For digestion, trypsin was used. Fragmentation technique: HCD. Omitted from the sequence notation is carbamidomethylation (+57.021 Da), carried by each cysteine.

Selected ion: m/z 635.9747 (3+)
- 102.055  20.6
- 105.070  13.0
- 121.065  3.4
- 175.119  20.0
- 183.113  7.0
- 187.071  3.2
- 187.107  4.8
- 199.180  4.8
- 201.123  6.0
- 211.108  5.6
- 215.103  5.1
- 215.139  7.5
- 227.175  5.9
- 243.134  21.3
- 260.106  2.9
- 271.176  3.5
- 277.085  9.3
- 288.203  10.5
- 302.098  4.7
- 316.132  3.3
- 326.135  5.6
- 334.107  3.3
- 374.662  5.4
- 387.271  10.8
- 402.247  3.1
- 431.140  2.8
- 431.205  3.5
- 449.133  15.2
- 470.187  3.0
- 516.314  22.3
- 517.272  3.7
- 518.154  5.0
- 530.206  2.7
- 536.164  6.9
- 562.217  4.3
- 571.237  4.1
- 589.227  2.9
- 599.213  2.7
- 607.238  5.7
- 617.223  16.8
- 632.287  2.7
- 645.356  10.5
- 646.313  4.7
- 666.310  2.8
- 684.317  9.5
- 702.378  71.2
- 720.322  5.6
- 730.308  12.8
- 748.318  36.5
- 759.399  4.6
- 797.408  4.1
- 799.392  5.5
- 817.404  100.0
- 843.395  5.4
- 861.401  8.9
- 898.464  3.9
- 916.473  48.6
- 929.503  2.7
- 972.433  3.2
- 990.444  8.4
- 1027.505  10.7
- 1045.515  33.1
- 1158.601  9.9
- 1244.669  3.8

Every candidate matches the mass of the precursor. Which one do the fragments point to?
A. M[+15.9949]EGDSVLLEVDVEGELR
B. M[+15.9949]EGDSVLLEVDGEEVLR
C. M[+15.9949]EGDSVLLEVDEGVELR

The answer is M[+15.9949]EGDSVLLEVDGEEVLR, option B.

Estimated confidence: 0.99
Peak identities: {"175.119": "y1", "288.203": "y2", "387.271": "y3", "516.314": "y4", "645.356": "y5", "702.378": "y6", "817.404": "y7", "916.473": "y8", "1045.515": "y9", "1158.601": "y10", "277.085": "b2", "334.107": "b3", "449.133": "b4", "536.164": "b5", "748.318": "b7", "861.401": "b8", "990.444": "b9", "271.176": "y2-NH3", "799.392": "y7-H2O", "898.464": "y8-H2O", "1027.505": "y9-H2O", "518.154": "b5-H2O", "571.237": "b6-CH4SO", "617.223": "b6-H2O", "684.317": "b7-CH4SO", "730.308": "b7-H2O", "797.408": "b8-CH4SO", "843.395": "b8-H2O", "972.433": "b9-H2O", "720.322": "a7", "187.071": "internal-EG", "187.107": "internal-SV", "199.180": "internal-LL-CO", "215.103": "internal-VD", "215.139": "internal-LE-CO", "227.175": "internal-LL", "243.134": "internal-LE", "302.098": "internal-EGD", "431.140": "internal-DGEE", "102.055": "imm. E"}